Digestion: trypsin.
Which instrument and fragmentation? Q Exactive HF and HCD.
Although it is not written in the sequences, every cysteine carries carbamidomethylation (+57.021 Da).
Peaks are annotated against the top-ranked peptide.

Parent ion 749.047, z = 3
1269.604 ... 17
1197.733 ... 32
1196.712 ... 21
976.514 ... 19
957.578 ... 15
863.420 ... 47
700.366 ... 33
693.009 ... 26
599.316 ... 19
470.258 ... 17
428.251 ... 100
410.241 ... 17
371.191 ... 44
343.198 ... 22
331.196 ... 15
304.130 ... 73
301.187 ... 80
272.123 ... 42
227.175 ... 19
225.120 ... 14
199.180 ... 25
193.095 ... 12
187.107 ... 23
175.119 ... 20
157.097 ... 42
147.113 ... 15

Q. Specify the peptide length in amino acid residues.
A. A total of 22 residues.

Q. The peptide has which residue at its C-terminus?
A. K = lysine.

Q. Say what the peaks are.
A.
| m/z | ion |
|---|---|
| 147.113 | y1 |
| 157.097 | b2 |
| 272.123 | b3 |
| 331.196 | y3 |
| 343.198 | a4 |
| 371.191 | b4 |
| 410.241 | y4-H2O |
| 428.251 | y4 |
| 470.258 | b5 |
| 599.316 | y6 |
| 700.366 | y7 |
| 863.420 | y8 |
| 976.514 | y9 |
| 1269.604 | b13 |

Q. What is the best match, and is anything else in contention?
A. GVDVVVGGHSNTFLYTGNPPSK (near certain, 99%)

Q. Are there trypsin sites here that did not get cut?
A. No missed cleavages.